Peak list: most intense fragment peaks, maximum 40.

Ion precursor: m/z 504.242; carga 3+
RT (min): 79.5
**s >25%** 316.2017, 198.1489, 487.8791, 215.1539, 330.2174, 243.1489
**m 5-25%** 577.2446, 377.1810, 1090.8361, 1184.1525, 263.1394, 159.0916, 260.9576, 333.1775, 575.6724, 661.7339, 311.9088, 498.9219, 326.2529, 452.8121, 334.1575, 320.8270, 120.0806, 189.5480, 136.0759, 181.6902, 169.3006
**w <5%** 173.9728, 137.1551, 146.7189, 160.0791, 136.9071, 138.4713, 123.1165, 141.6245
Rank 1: YVNMVDVLEDADK, fairly high
PTMs: none; Monoisotopic mass: 1509.7021 Da; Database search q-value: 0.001; From protein: Poly(3-hydroxyalkanoate) polymerase subunit PhaC (THSYN_06910, A0A2K8U579); Protein positions: 225-237; Stretches of unproven order: Y1-V2, M4-L8, E9-D10, A11-K13
Explained peaks:
* 136.08 = Imm-Y
* 263.14 = b2
* 333.18 = y3
* 377.18 = b3
* 577.24 = y5

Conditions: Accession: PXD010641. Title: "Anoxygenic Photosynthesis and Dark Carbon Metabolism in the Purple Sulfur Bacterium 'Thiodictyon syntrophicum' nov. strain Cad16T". The sample was prepared from Candidatus Thiodictyon syntrophicum str. Cad16. The proteins underwent trypsin digestion. Run on Q Exactive, fragmented with HCD.